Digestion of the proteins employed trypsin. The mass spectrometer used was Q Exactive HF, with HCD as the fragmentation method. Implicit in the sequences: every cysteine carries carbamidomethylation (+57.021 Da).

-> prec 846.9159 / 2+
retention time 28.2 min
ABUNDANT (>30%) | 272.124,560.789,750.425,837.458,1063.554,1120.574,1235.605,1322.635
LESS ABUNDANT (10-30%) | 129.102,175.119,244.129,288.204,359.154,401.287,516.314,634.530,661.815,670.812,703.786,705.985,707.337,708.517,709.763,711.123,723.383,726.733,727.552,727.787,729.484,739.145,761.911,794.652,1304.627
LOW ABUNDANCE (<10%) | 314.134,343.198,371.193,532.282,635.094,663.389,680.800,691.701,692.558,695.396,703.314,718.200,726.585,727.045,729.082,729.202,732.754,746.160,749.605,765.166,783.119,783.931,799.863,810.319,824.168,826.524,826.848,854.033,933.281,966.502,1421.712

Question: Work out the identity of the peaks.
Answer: 175.119: y1 +R, 288.204: y2 +L, 401.287: y3 +I, 516.314: y4 +D, 750.425: y6 +PH, 837.458: y7 +S, 966.502: y8 +E, 1063.554: y9 +P, 532.282: y9++, 1120.574: y10 +G, 560.789: y10++, 1235.605: y11 +D, 1322.635: y12 +S, 661.815: y12++, 1421.712: y13 +V, 272.124: b3 +GDV, 371.193: b4 +V, 703.314: b14++, 1304.627: y12-H2O, 244.129: a3, 343.198: a4, 314.134: internal PES, 359.154: internal VSDG

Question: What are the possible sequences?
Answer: GDVVSDGPESPHDILR
Est. probability: 99%

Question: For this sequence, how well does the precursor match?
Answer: A theoretical m/z of 846.9130 puts the error at +3.4 ppm.

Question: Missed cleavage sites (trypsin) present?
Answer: None present.

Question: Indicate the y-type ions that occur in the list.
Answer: y1, y2, y3, y4, y6, y7, y8, y9, y10, y11, y12 and y13.